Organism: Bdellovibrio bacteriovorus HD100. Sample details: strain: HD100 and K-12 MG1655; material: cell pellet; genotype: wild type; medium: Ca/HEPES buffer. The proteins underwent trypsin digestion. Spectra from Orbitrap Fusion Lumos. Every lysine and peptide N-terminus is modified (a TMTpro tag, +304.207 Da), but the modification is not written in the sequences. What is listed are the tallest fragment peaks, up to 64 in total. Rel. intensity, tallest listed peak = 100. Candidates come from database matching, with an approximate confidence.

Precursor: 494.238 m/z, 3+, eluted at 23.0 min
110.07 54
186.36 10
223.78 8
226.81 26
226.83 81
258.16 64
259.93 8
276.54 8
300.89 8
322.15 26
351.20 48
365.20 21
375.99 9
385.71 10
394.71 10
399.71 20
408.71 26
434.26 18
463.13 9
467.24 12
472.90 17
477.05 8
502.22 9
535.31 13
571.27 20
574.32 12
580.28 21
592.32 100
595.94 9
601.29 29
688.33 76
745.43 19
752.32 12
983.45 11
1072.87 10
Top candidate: ETGHSVEDM[+15.9949]R
Conf.: high
Alternative assignments: none in contention
Elemental formula: C53[13C]7H98N16[15N]2O23S; Monoisotopic mass: 1479.6948 Da; Share of listed intensity explained: 65%; Backbone bonds with an ion: 6 of 9; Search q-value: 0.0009; Source protein: Glycerol-3-phosphate dehydrogenase (glpD, Q6MR87); Observed mass: 1479.692 Da; Stretches of unproven order: V6-D8, M9-R10
Assignments: 592.32 is b3; 688.33 is y6-CH4SO; 258.16 is y2-CH4SO; 110.07 is H immonium; 601.29 is y5-CH4SO; 408.71 is b5²⁺; 322.15 is y2; 365.20 is b4²⁺; 580.28 is b8²⁺; 571.27 is b8-H2O²⁺; 399.71 is b5-H2O²⁺; 434.26 is b1; 472.90 is p-CH4SO³⁺; 535.31 is b2; 574.32 is b3-H2O; 752.32 is y6; 983.45 is y9-CH4SO; 502.22 is y4-CH4SO